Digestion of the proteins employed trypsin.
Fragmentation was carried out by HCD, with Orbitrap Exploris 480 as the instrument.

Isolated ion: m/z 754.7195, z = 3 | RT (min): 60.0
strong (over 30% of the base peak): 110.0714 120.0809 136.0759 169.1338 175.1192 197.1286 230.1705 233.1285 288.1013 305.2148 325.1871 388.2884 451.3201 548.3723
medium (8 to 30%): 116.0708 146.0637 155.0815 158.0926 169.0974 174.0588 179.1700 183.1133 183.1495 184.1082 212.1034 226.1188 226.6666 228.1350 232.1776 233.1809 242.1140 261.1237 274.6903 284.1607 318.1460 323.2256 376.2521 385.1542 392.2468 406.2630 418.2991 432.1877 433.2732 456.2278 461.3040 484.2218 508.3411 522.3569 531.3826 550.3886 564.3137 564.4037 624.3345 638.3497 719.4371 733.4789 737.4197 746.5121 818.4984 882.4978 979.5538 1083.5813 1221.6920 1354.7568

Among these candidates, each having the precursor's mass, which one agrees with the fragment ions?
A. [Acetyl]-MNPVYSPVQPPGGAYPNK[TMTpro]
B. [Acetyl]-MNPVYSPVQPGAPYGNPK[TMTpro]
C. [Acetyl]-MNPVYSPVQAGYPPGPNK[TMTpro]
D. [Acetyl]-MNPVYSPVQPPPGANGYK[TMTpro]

It is B, [Acetyl]-MNPVYSPVQPGAPYGNPK[TMTpro]. b and y ions that find a matching peak: 5 for A, 10 for B, 6 for C and 5 for D.

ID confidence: 0.99
Interpreted peaks:
- 451.3201: y1
- 548.3723: y2
- 274.6903: y2++
- 719.4371: y4
- 882.4978: y5
- 979.5538: y6
- 174.0588: b1
- 288.1013: b2
- 385.1542: b3
- 484.2218: b4
- 146.0637: a1
- 456.2278: a4
- 226.1188: internal-PGA
- 284.1607: internal-SPV
- 318.1460: internal-PYG
- 325.1871: internal-PVQ
- 432.1877: internal-PYGN
- 136.0759: Y immonium
- 305.2148: tag ion